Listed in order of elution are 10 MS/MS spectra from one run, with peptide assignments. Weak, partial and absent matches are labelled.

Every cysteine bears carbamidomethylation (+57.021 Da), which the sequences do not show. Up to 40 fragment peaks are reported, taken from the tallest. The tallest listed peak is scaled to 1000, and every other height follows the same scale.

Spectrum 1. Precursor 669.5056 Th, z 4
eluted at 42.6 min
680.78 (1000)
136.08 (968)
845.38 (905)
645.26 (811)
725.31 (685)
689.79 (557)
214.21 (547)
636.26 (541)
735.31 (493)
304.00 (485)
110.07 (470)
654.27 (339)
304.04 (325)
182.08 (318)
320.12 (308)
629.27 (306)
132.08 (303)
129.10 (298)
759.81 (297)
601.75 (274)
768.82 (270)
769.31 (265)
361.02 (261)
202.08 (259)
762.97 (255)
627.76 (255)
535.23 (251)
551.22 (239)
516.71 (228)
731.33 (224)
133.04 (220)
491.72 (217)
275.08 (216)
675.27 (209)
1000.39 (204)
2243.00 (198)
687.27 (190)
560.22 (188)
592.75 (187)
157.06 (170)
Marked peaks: no assignments
Matches: no confident match

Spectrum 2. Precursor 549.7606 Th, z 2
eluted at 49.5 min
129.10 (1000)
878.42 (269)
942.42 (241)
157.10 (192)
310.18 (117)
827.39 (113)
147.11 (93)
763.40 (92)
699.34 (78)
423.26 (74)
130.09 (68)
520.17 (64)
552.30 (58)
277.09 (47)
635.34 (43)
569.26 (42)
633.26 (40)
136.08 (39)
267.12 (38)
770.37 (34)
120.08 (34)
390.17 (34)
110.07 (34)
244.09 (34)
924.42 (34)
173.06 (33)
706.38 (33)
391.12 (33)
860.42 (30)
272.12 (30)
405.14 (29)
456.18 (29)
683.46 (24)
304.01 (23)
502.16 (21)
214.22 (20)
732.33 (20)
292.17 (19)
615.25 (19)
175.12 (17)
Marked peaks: y1 +K at 147.11 | y2 +Y at 310.18 | y3 +L at 423.26 | y4 +E at 552.30 | y5 +M[+15.9949] at 699.34 | y6 +A at 770.37 | y7 +G at 827.39 | y8 +D at 942.42 | b2 +GV at 157.10 | b3 +D at 272.12 | y1-NH3 at 130.09 | y2-H2O at 292.17 | y5-CH4SO at 635.34 | y7-CH4SO at 763.40 | y8-CH4SO at 878.42 | y8-H2O at 924.42 | a2 at 129.10 | internal DG at 173.06 | internal DGA at 244.09 | internal M[+15.9949]E at 277.09 | internal M[+15.9949]EL at 390.17 | internal DGAM[+15.9949] at 391.12 | internal GAM[+15.9949]E at 405.14 | imm. Y at 136.08
Matches:
* GVDGAM[+15.9949]ELYK	0.99
PTMs: oxidation on M6 | Chemical formula: C47H75N11O17S | Bond coverage: 8 of 9 | From protein: Pyruvate flavodoxin oxidoreductase subunit delta (porD, A0AAI8MLW5) | Residues the ladder does not order: G1-V2

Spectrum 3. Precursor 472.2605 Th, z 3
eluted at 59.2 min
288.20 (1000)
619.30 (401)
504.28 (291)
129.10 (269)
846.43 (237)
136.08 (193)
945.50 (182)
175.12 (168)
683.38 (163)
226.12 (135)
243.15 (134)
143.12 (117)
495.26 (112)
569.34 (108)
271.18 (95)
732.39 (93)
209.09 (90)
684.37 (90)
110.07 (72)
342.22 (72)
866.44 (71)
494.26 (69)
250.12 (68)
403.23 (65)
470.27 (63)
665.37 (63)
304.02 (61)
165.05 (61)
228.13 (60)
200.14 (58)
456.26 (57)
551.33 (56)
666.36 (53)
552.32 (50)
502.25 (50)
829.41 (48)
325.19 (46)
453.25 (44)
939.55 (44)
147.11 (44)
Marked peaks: y1 +R at 175.12 | y2 +L at 288.20 | y3 +D at 403.23 | y4 +T at 504.28 | y5 +D at 619.30 | y6 +I at 732.39 | y7 +N at 846.43 | y8 +V at 945.50 | b3 +GGI at 228.13 | b5 +NK at 470.27 | b6 +V at 569.34 | b7 +N at 683.38 | b9²⁺ +ID at 456.26 | y2-NH3 at 271.18 | y7-NH3 at 829.41 | b5-NH3 at 453.25 | b6-H2O at 551.33 | b7-H2O at 665.37 | a3 at 200.14 | internal NK at 243.15
Matches:
* GGINKVNIDTDLR	0.99
PTMs: none | Chemical formula: C59H103N19O21 | Bond coverage: 9 of 12 | From protein: Fructose-1,6-bisphosphate aldolase, class II (fba, A0ABN0BAG8) | Residues the ladder does not order: G1-I3, N4-K5

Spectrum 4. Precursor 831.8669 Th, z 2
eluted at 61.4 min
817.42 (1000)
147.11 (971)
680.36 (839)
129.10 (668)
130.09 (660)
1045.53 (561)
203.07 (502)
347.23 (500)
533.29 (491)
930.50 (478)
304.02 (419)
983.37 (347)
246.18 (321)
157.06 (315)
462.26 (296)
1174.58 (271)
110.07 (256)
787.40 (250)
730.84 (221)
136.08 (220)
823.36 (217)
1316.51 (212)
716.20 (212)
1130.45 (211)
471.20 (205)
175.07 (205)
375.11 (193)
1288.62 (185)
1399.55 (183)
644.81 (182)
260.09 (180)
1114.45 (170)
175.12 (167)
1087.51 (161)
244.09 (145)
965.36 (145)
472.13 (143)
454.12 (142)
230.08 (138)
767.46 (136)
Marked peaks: y1 +K at 147.11 | y2 +V at 246.18 | y3 +T at 347.23 | y4 +D at 462.26 | y5 +A at 533.29 | y6 +F at 680.36 | y7 +H at 817.42 | y8 +L at 930.50 | y9 +D at 1045.53 | y10 +E at 1174.58 | y11 +N at 1288.62 | y11²⁺ at 644.81 | y13²⁺ +GD at 730.84 | b2 +SD at 203.07 | b3 +G at 260.09 | b4 +D at 375.11 | b9 at 983.37 | b10 +F at 1130.45 | b12 +AD at 1316.51 | y1-H2O at 129.10 | y1-NH3 at 130.09 | b5-NH3 at 472.13 | b7-NH3 at 716.20 | b9-H2O at 965.36 | b13-H2O at 1399.55 | a2 at 175.07 | prec-NH3²⁺ at 823.36 | internal DN at 230.08 | internal NE at 244.09 | internal HFAD at 471.20 | imm. H at 110.07
Matches:
* SDGDNEDLHFADTVK	0.99
PTMs: none | Chemical formula: C69H103N19O29 | Bond coverage: 13 of 14 | From protein: Fumarate reductase flavoprotein subunit (frdA, A0AAI8MPC7) | Residues the ladder does not order: S1-D2

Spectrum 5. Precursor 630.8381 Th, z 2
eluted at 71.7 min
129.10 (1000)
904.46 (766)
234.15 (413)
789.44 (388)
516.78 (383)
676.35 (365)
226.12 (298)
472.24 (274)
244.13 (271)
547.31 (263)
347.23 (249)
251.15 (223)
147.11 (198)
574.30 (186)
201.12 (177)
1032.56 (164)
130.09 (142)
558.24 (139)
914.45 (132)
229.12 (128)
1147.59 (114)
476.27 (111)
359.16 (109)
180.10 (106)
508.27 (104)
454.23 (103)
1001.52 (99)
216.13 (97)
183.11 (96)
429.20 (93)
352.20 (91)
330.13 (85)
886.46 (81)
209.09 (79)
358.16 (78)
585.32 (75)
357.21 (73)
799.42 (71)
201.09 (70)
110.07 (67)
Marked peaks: y1 +K at 147.11 | y2 +S at 234.15 | y3 +L at 347.23 | y4 +E at 476.27 | y9 at 1032.56 | y9²⁺ at 516.78 | b2 +DI at 229.12 | b8 at 914.45 | y1-H2O at 129.10 | y1-NH3 at 130.09 | y2-H2O at 216.13 | y9-NH3²⁺ at 508.27 | a2 at 201.12 | a8 at 886.46 | internal DEL at 358.16
Matches:
* DIVITQDELSK	0.85
PTMs: none | Chemical formula: C54H93N13O21 | Bond coverage: 5 of 10 | Residues the ladder does not order: D1-I2, V3-D7

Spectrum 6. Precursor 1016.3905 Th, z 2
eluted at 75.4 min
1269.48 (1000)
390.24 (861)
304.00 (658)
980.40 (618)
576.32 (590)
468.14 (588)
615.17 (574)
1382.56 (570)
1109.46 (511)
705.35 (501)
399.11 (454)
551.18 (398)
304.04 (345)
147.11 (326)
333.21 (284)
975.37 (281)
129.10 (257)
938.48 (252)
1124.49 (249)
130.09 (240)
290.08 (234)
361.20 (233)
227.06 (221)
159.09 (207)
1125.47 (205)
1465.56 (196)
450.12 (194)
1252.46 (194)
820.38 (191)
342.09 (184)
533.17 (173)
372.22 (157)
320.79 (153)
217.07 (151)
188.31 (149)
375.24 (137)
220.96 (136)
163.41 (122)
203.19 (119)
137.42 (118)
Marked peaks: y1 +K at 147.11 | y3 +SV at 333.21 | y4 +G at 390.24 | y5 +W at 576.32 | y6 +E at 705.35 | y7 +D at 820.38 | y8 +C at 980.40 | y9 +E at 1109.46 | y10 +C at 1269.48 | y11 +L at 1382.56 | y1-H2O at 129.10 | y1-NH3 at 130.09 | y4-H2O at 372.22 | y10-NH3 at 1252.46 | b2-NH3 at 227.06 | b3-NH3 at 342.09 | b4-NH3 at 399.11 | internal CE at 290.08 | imm. W at 159.09
Matches:
* QDDGSM[+15.9949]LCECDEWGSVK	0.99
PTMs: oxidation on M6 | Chemical formula: C80H122N22O34S3 | Bond coverage: 10 of 16 | From protein: Thioredoxin reductase (trxB_1, A0AAI8MK11) | Residues the ladder does not order: Q1-M6, S15-V16

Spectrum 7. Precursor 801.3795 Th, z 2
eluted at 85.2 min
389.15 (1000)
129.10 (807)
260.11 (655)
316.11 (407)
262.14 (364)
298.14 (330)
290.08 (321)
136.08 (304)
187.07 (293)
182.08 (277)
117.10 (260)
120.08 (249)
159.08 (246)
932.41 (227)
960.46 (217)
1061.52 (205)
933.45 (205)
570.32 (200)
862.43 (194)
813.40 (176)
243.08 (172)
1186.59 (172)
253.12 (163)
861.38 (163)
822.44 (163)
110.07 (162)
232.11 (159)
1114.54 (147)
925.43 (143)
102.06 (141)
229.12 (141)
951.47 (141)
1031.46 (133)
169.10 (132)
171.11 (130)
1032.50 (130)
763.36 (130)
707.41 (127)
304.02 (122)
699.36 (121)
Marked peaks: y9 at 960.46 | y10 +T at 1061.52 | imm. E at 102.06 | imm. F at 120.08 | imm. Y at 136.08
Matches:
* YTFETSDVANLEGR	0.60

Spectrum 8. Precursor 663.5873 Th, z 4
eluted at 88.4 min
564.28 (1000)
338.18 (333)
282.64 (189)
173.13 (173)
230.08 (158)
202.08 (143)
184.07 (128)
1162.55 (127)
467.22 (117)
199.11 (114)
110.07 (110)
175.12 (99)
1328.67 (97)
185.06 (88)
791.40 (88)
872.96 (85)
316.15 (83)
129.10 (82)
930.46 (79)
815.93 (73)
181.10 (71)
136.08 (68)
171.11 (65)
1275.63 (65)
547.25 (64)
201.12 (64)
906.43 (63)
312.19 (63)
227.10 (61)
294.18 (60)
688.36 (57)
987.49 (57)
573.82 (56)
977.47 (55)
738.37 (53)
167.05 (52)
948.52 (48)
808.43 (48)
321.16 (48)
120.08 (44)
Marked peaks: no assignments
Matches: no confident match

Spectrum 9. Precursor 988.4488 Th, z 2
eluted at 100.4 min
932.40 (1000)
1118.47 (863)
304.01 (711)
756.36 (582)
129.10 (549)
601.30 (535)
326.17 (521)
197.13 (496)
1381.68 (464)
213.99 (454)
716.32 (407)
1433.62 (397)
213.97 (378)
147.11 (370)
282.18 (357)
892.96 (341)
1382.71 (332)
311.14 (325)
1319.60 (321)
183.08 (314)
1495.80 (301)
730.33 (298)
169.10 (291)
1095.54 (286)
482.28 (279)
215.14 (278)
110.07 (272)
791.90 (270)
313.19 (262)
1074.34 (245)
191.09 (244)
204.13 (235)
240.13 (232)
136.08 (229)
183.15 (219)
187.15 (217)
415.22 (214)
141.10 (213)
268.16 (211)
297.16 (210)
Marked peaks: y1 +K at 147.11 | y5 at 601.30 | y6 +D at 716.32 | y8 +SE at 932.40 | y9 +W at 1118.47 | y12 +DSL at 1433.62 | b2 +IT at 215.14 | b4 +EA at 415.22 | y1-H2O at 129.10 | b2-H2O at 197.13 | b3-H2O at 326.17 | a2 at 187.15 | imm. Y at 136.08
Matches:
* ITEAQDSLWSEDSGFYK	0.99
PTMs: none | Chemical formula: C88H126N20O32 | Bond coverage: 8 of 16 | Residues the ladder does not order: I1-T2, E3-A4, D6-L8, S10-E11, S13-Y16

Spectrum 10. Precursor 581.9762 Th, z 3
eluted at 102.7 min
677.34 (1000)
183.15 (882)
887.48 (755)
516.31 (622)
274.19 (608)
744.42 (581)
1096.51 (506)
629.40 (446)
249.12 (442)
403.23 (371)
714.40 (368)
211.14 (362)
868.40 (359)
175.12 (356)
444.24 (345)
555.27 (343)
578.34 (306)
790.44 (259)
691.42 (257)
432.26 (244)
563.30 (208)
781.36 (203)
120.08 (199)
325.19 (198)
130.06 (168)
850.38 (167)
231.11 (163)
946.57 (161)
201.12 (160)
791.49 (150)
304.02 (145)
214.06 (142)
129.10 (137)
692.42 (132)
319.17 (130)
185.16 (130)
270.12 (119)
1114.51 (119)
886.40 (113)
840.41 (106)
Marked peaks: no assignments
Matches: unknown

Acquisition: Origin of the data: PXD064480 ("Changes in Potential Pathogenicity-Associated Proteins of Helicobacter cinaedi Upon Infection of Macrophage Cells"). Derived from Helicobacter cinaedi CCUG 18818 = ATCC BAA-847. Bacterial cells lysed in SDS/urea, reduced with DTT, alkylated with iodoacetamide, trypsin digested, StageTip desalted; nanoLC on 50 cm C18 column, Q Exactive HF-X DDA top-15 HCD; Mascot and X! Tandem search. Conditions of this sample: strain: ATCC BAA-847. Digestion was done with trypsin.